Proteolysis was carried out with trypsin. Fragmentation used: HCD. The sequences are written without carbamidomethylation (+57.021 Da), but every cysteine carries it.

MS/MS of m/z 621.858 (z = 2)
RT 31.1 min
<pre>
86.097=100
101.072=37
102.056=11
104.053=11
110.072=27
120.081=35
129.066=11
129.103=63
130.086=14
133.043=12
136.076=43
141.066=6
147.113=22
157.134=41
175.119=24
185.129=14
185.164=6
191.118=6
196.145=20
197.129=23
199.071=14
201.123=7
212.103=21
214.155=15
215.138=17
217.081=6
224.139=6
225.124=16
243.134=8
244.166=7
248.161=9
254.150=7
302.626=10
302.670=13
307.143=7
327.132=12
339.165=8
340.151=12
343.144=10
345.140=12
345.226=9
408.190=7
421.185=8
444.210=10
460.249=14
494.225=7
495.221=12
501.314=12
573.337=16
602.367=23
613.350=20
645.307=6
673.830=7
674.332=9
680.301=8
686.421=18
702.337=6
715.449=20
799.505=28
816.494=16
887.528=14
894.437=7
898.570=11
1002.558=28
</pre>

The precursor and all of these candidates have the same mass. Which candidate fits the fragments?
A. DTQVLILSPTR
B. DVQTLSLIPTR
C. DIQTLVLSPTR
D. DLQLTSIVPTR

A fits best. Count of matched b and y ions: 9 for A, 4 for B, 3 for C and 1 for D.

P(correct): 0.99
What each peak is: 86.097 imm(L/I); 101.072 imm(Q); 175.119 y(1); 199.071 b(2)-H2O; 217.081 b(2); 327.132 b(3)-H2O; 345.140 b(3); 444.210 b(4); 460.249 y(4); 573.337 y(5); 686.421 y(6); 799.505 y(7); 898.570 y(8)